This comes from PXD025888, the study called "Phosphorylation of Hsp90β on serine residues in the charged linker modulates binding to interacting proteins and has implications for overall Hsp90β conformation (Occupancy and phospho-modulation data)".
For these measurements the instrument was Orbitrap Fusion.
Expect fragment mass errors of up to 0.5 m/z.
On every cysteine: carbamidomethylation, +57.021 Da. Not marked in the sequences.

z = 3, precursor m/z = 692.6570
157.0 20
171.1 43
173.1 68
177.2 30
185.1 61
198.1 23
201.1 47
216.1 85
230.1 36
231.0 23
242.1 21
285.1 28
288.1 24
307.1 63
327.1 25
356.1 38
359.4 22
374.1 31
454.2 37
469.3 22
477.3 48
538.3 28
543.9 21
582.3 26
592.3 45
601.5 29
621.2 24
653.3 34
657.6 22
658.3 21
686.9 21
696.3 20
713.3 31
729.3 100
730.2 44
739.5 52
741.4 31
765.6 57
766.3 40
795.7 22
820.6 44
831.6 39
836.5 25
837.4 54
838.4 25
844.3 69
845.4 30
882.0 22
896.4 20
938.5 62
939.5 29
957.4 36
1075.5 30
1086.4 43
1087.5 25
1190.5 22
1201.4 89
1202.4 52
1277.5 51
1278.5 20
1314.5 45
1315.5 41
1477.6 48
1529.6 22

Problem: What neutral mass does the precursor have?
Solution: That works out to 2074.949 Da: (m/z − 1.00728) × 3.

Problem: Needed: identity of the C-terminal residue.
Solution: Arginine (R).

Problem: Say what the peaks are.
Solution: 185.1 y1 | 477.3 y3 | 592.3 y4 | 729.3 y5 | 844.3 y6 | 957.4 y7 | 1086.4 y8 | 543.9 y8++ | 1201.4 y9 | 601.5 y9++ | 1314.5 y10 | 657.6 y10++ | 1529.6 y12 | 765.6 y12++ | 171.1 b2 | 882.0 b15++ | 686.9 precursor-H2O+++ | 730.2 y5 13C | 845.4 y6 13C | 1087.5 y8 13C | 1202.4 y9 13C | 1315.5 y10 13C

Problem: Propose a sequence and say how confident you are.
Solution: LGFTQSQIDEIDHDYER[Label:13C(6)15N(4)] (99%)

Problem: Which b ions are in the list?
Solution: b2 and b15.

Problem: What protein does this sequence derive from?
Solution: Receptor-interacting serine/threonine-protein kinase 1 (RIPK1, Q13546), residues 605 to 621.

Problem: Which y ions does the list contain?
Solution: y1, y3, y4, y5, y6, y7, y8, y9, y10 and y12.